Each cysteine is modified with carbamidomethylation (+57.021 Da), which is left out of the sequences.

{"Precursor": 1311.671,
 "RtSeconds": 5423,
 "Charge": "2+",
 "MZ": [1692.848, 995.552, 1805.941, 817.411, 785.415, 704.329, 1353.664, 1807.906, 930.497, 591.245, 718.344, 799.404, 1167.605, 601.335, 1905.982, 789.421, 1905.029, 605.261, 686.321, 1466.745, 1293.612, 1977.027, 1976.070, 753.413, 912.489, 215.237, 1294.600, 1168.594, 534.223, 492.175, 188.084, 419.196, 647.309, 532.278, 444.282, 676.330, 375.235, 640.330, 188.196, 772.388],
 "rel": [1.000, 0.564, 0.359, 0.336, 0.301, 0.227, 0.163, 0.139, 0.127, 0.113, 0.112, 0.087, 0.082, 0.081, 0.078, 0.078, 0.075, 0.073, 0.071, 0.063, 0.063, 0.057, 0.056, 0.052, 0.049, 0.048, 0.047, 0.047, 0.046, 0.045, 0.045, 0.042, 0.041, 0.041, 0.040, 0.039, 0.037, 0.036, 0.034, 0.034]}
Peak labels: y3 375.24, y5 601.34, y7 785.42, y9 995.55, y11 1167.61, y13 1353.66, y14 1466.75, y16 1692.85, y17 1805.94, b6 647.31, b7 718.34, b8 817.41, b9 930.50, b8-CH4SO 753.41, b8-H2O 799.40, b9-H2O 912.49, a8 789.42, int. TM(+15.99)AV 419.20
Sequences that fit:
#1 IIGDTM(+15.99)AVLPELGEGDPLPSPESLR | 90%
Modified residues: oxidation on M6 | Calculated mass: 2621.3258 Da | Explained intensity: 71% | Protein match: Phosphoinositide phospholipase C (Esi_0000_0131, D8LB03) | Protein positions: 432-456 | Neutral mass: 2621.327 Da | Order taken from the database: I1-M6, P10-E11, G13-E14, G15-D16, P17-L18, P19-S20, P21-E22, S23-R25

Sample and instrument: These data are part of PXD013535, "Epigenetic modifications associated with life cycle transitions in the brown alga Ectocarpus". Species sampled: Ectocarpus siliculosus. Sample details: strain: Ec32; material: histones from isolated nuclei; extract: acid-extracted histones, SDS-PAGE gel band, protease digest. Proteolysis: trypsin. Mass spectrometer: Q Exactive HF-X. Fragmentation method: HCD.